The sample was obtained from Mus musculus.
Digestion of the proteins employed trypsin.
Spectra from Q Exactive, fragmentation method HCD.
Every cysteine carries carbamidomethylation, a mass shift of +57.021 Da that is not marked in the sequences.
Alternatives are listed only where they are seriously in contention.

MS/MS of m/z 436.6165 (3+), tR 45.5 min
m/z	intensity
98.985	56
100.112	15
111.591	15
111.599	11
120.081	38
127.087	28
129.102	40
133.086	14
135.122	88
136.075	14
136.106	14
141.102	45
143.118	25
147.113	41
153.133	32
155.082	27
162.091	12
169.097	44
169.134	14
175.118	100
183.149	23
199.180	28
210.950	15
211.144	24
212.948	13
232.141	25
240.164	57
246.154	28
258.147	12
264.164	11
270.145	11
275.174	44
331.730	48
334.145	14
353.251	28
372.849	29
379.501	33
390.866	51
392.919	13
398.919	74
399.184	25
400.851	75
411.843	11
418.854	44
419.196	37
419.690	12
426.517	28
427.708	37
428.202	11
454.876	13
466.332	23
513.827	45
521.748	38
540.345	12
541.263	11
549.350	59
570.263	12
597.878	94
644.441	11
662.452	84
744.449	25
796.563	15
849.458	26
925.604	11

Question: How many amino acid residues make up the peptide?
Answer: 12 residues long.

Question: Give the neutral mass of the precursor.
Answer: Result 1306.828 Da; calc: (m/z − 1.00728) × 3.

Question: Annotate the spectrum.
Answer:
mz,ion
135.12,y1-18
136.11,y1-17
153.13,y1
183.15,a2
211.14,b2
240.16,y2
270.15,PAT internal
331.73,y6^2
353.25,y3
398.92,y11^3
399.18,PATE internal
466.33,y4
513.83,y9^2
540.35,y10-18^2
549.35,y10^2
597.88,y11^2
644.44,y6-18
662.45,y6
796.56,y7
925.60,y8

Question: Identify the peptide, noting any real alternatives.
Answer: LPATEK(+6.02)PVLLSK(+6.02)
ID confidence: almost certain, 99%
Also possible: -